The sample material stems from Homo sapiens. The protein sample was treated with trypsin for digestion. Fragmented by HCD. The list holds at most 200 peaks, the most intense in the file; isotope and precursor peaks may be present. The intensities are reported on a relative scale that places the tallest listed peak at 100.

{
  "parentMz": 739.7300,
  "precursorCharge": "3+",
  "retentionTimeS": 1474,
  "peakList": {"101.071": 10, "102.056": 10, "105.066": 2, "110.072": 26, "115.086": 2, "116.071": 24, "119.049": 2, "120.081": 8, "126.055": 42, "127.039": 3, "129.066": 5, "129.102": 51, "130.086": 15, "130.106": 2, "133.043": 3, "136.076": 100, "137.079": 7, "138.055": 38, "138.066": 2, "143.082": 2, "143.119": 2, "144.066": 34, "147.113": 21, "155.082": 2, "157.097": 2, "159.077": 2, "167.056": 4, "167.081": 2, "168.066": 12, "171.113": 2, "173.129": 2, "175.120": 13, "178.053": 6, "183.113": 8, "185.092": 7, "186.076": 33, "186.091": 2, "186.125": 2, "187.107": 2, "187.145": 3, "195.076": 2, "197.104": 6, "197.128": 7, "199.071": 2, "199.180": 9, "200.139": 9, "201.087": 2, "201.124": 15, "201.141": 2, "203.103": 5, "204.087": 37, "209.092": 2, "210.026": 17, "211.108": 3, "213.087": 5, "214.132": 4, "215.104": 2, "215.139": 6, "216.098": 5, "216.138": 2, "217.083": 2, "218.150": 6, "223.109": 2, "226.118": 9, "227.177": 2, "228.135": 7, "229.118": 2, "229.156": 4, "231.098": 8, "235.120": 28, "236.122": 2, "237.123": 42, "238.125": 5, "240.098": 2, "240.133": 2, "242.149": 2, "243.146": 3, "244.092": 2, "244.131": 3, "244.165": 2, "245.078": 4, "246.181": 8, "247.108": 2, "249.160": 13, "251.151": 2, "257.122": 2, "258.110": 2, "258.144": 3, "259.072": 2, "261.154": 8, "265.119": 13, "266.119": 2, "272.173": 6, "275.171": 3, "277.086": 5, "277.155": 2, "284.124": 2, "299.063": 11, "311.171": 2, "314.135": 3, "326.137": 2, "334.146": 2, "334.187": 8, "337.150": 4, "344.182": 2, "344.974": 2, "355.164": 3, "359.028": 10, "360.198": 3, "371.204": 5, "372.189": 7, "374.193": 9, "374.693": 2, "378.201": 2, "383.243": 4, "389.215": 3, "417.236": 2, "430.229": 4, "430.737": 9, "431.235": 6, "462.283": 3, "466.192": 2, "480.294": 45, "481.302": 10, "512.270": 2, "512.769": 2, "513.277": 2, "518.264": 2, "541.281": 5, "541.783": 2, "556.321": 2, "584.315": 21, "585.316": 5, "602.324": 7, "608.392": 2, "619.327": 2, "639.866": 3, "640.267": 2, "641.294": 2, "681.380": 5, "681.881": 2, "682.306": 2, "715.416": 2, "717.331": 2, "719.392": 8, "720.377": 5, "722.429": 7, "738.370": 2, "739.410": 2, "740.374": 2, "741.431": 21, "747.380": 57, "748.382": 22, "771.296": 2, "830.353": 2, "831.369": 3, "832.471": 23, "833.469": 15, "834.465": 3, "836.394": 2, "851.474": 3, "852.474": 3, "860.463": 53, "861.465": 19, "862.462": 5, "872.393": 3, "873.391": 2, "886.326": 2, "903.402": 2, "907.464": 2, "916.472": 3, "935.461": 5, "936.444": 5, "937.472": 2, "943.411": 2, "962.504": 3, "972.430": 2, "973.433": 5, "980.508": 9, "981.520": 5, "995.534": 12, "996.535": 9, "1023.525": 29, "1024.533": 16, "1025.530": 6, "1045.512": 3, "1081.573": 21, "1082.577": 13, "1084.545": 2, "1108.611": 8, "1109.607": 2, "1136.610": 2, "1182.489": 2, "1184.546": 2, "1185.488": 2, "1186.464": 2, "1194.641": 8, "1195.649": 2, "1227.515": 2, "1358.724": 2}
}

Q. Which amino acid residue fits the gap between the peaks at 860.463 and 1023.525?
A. The two peaks differ by 163.062; this matches tyrosine (Y), residue mass 163.063.

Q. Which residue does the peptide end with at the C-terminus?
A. The residue is lysine (K).

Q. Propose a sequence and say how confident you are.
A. GRPTTAYIYITEENKPHVK - confident, 99%

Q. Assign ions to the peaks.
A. imm E 102.06, imm H 110.07, y1-H2O 129.10, y1-NH3 130.09, y1-H2O isotope 130.11, imm Y 136.08, imm Y isotope 137.08, y1 147.11, b2-NH3 197.10, b2 214.13, y2-NH3 229.16, y2 246.18, internal-PHV 334.19, internal-ITE 344.18, internal-ENK 372.19, b7++ 374.19, b7++ isotope 374.69, internal-YIT 378.20, y3 383.24, y7-H2O++ 417.24, b8++ 430.74, b8++ isotope 431.24, y4-H2O 462.28, y4 480.29, y4 isotope 481.30, b9++ 512.27, b9++ isotope 512.77, y9++ 541.28, y9++ isotope 541.78, a6 556.32, b6 584.32, b6 isotope 585.32, y5 608.39, b11++ 619.33, y6 722.43, b7 747.38, b7 isotope 748.38, a8 832.47, a8 isotope 833.47, a8 2nd isotope 834.47, y7 851.47, y7 isotope 852.47, b8 860.46, b8 isotope 861.47, b8 2nd isotope 862.46, y8-H2O 962.50, y8 980.51, y8 isotope 981.52, a9 995.53, a9 isotope 996.54, b9 1023.53, b9 isotope 1024.53, b9 2nd isotope 1025.53, y9 1081.57, y9 isotope 1082.58, a10 1108.61, a10 isotope 1109.61, b10 1136.61, y10 1194.64, y10 isotope 1195.65

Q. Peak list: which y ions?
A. y1, y2, y3, y4, y5, y6, y7, y8, y9 and y10.

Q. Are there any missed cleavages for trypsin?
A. No, none.